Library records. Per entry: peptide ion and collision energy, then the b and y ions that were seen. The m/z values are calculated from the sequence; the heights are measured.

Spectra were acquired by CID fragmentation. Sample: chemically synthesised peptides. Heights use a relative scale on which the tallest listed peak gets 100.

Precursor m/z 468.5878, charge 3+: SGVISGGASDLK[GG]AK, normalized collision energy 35
218.150 2 y2
244.129 14 b3
287.190 1 y4++
344.703 2 y5++
357.213 5 b4
388.219 5 y6++
423.738 4 y7++
444.245 4 b5
452.248 5 y8++
460.288 7 y3
480.759 9 y9++
524.275 43 y10++
558.288 2 b7
573.372 6 y4
580.817 100 y11++
593.807 1 b12++
629.325 2 b8
630.351 19 y12++
658.862 5 y13++
688.399 3 y5
775.431 3 y6
831.384 2 b10

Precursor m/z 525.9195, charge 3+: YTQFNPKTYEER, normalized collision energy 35
175.119 7 y1
217.106 2 y3++
265.118 27 b2
298.637 5 y4++
304.162 16 y2
349.161 5 y5++
393.177 11 b3
413.209 3 y6++
433.204 27 y3
440.222 11 b7++
461.735 7 y7++
490.745 10 b8++
518.757 100 y8++
540.245 26 b4
572.277 4 b9++
592.291 65 y9++
596.267 30 y4
636.798 11 b10++
654.288 3 b5
656.320 50 y10++
697.315 46 y5
701.320 7 b11++
706.844 22 y11++
751.341 2 b6
825.410 1 y6
879.436 2 b7
922.463 3 y7
1036.506 3 y8

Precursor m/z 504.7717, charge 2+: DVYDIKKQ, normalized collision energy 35
147.076 3 y1
215.103 14 b2
275.171 10 y2
316.192 21 y5++
378.166 4 b3
397.724 100 y6++
403.266 49 y3
431.737 3 b7++
447.258 27 y7++
493.193 11 b4
516.350 17 y4
606.277 7 b5
631.377 30 y5
794.441 46 y6
862.467 19 b7

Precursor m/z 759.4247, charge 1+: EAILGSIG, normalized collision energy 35
314.171 12 b3
427.255 11 b4
446.261 29 y5
484.277 12 b5
559.345 12 y6
571.309 39 b6
684.393 100 b7

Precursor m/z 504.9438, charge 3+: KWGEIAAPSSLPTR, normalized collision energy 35
175.119 2 y1
187.113 1 y3++
343.187 5 b6++
372.203 1 b3
373.219 23 y3
378.706 100 b7++
414.732 13 y8++
427.232 3 b8++
450.251 2 y9++
470.748 5 b9++
486.303 18 y4
514.264 7 b10++
570.806 28 b11++
573.336 6 y5
614.330 4 b5
619.332 2 b12++
660.367 4 y6
669.856 9 b13++
685.367 14 b6
692.865 3 y13++
756.404 53 b7
757.420 44 y7

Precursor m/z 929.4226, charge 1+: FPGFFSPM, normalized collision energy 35
302.150 34 b3
334.143 6 y3
449.218 49 b4
481.212 3 y4
596.287 57 b5
628.280 6 y5
683.319 100 b6
780.372 60 b7
782.354 38 y7

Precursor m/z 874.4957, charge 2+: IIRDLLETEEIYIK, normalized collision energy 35
260.197 6 y2
383.277 5 b3
423.260 23 y3
427.261 2 b7++
477.785 2 b8++
498.303 13 b4
536.344 22 y4
542.306 7 b9++
606.827 31 b10++
611.388 7 b5
663.369 9 b11++
665.387 19 y5
724.472 21 b6
744.901 7 b12++
761.412 6 y12++
794.429 7 y6
801.443 3 b13++
817.954 6 y13++
853.514 48 b7
895.477 16 y7
954.562 12 b8
1024.520 10 y8
1083.604 31 b9
1137.604 8 y9
1212.647 100 b10
1250.688 9 y10
1325.731 80 b11
1365.715 8 y11
1488.794 63 b12
1601.879 39 b13

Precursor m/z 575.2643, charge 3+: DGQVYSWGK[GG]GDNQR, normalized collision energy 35
173.056 2 b2
301.114 13 b3
400.183 11 b4
416.207 7 y6++
417.220 4 y3
444.718 11 y7++
532.247 6 y4
537.757 16 y8++
563.246 27 b5
568.262 3 b9++
581.273 4 y9++
589.269 16 y5
596.773 2 b10++
650.278 3 b6
654.286 3 b11++
662.805 100 y10++
711.308 1 b12++
712.339 81 y11++
776.369 3 y12++
804.879 1 y13++
836.357 2 b7
888.428 2 y7